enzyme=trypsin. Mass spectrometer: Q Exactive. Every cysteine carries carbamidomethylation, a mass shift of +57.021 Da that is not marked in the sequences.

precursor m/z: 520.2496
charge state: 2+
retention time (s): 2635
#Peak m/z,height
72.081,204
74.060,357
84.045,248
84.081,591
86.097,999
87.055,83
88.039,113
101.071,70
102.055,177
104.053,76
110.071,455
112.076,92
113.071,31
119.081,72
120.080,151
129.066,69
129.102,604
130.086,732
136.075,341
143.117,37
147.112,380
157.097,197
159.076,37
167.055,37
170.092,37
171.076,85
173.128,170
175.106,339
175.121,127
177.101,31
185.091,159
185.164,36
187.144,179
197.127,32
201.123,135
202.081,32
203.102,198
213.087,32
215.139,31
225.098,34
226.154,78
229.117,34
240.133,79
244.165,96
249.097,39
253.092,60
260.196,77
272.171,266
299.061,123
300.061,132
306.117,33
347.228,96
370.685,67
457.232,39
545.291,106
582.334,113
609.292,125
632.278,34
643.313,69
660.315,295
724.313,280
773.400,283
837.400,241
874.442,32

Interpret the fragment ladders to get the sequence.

The 2+ precursor ion, m/z 520.2496, has neutral mass 1038.485 Da.

Start at 19.018 (water plus a proton) and follow the y series from the C-terminus:
y1 147.112: +128.094 = K
y2 260.196: +113.084 = L/I
y3 347.228: +87.032 = S
y5 609.292: +262.064 = a gap that could be D + M(+15.99), or M + M
y6 724.313: +115.021 = D
y7 837.400: +113.087 = L/I
What remains between the final y ion and the whole peptide (MH+)? 202.09 = a gap that could be A + M, or T + T

Result: (202.09 Da)LD(262.064 Da)SLK, incomplete where a mass is shown. Read L as L or I.

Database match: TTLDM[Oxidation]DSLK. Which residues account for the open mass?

The gap of 202.09 is TT, calculated 202.095.
The gap of 262.064 is M[Oxidation]D, calculated 262.062.
The whole peptide comes to 1038.490 Da, against 1038.485 measured.

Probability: 0.99
Explained peaks: a1+ 74.060 | imm(K-NH3) 84.081 | imm(L/I) 86.097 | imm(D) 88.039 | imm(M) 104.053 | y1-H2O+ 129.102 | y1-NH3+ 130.086 | y1+ 147.112 | a2+ 175.106 | b2-H2O+ 185.091 | b2+ 203.102 | y2+ 260.196 | y3+ 347.228 | y5-CH4SO+ 545.291 | y5+ 609.292 | y6-CH4SO+ 660.315 | y6+ 724.313 | y7-CH4SO+ 773.400 | y7+ 837.400